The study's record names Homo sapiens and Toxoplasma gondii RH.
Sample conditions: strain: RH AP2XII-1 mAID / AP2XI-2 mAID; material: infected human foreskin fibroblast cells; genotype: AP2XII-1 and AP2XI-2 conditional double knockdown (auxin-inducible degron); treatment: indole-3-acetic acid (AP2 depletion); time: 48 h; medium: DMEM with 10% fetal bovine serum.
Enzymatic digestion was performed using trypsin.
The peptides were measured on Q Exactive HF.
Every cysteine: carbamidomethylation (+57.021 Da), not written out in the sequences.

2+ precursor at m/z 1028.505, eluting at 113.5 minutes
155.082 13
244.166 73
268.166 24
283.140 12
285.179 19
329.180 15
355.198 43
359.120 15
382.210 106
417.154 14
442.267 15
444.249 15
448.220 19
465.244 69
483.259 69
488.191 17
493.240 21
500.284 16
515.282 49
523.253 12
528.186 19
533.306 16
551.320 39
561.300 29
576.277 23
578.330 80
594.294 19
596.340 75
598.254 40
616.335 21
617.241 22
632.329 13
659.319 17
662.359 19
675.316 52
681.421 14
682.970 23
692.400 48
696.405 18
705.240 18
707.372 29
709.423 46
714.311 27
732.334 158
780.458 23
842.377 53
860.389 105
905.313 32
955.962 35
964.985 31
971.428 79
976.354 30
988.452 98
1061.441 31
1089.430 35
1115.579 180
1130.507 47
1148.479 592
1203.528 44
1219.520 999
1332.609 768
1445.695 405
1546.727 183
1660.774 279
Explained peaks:
m/z 155.08: internal PG
m/z 244.17: y2
m/z 268.17: internal PGL
m/z 283.14: b4
m/z 329.18: internal LNT
m/z 355.20: y3-H2O
m/z 382.21: internal PGLN
m/z 417.15: internal CQQ
m/z 442.27: internal LNTL
m/z 444.25: y4
m/z 483.26: internal PGLNT
m/z 488.19: internal ACQQ
m/z 493.24: b6-NH3
m/z 515.28: y5
m/z 594.29: b7-NH3
m/z 596.34: internal PGLNTL
m/z 675.32: y6
m/z 707.37: b8-NH3
m/z 714.31: y7-H2O
m/z 732.33: y7
m/z 842.38: y8-H2O
m/z 860.39: y8
m/z 955.96: y18-NH3^2
m/z 971.43: y9-NH3
m/z 988.45: y9
m/z 1148.48: y10
m/z 1219.52: y11
m/z 1332.61: y12
m/z 1445.70: y13
m/z 1546.73: y14
m/z 1660.77: y15
Plausible peptides:
#1 GAPGLNTLLACQQGCAAEPK (prob. 0.99)
Mods: only the fixed ones | Calculated monoisotopic mass: 2054.9877 Da